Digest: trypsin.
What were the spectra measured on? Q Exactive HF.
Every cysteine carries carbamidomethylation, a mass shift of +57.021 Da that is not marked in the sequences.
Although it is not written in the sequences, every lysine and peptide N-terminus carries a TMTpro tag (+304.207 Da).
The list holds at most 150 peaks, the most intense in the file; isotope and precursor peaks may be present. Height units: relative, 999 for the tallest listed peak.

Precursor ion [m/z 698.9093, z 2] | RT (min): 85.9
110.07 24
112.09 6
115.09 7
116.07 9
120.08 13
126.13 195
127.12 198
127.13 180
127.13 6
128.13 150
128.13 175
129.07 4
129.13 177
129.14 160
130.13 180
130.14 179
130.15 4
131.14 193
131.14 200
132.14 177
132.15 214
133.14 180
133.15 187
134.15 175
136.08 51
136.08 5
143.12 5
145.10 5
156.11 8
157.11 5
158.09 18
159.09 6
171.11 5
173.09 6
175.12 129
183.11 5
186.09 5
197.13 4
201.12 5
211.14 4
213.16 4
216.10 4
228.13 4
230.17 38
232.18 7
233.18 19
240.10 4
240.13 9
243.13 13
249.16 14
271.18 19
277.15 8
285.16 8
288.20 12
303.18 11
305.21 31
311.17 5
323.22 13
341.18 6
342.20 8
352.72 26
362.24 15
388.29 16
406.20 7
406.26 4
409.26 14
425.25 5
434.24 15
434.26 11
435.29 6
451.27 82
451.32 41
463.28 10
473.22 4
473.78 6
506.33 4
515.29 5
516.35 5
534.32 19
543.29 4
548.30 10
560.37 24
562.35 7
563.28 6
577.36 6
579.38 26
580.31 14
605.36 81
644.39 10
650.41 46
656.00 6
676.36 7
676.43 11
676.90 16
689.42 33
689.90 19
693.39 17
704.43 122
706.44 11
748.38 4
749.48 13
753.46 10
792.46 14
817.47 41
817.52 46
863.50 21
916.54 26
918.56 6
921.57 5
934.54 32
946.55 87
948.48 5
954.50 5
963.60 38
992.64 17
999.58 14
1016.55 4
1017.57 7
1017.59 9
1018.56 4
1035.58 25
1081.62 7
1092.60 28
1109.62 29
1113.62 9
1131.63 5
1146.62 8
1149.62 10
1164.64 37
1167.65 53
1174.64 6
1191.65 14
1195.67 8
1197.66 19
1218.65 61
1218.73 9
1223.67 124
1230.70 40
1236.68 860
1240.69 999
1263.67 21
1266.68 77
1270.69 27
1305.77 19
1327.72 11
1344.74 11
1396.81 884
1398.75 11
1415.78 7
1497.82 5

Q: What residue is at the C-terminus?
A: Residue: arginine (R).

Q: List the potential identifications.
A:
  GTAAVLEYLR	secure, 99%

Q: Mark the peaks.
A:
175.12	y1
288.20	y2
451.27	y3
580.31	y4
693.39	y5
792.46	y6
863.50	y7
934.54	y8
1035.58	y9
362.24	b1
463.28	b2
534.32	b3
605.36	b4
704.43	b5
817.52	b6
946.55	b7
1109.62	b8
157.11	y1-H2O
158.09	y1-NH3
271.18	y2-NH3
434.24	y3-NH3
563.28	y4-NH3
676.36	y5-NH3
1017.57	y9-H2O
1018.56	y9-NH3
435.29	a2
506.33	a3
577.36	a4
676.43	a5
918.56	a7
1081.62	a8
689.90	p-H2O^2
1396.81	p
112.09	imm. R-NH3
136.08	imm. Y
305.21	cleaved tag
126.13	reporter
127.12	reporter
127.13	reporter
127.13	reporter
128.13	reporter
128.13	reporter
129.13	reporter
129.14	reporter
130.13	reporter
130.14	reporter
130.15	reporter
131.14	reporter
131.14	reporter
132.14	reporter
132.15	reporter
133.14	reporter
133.15	reporter
134.15	reporter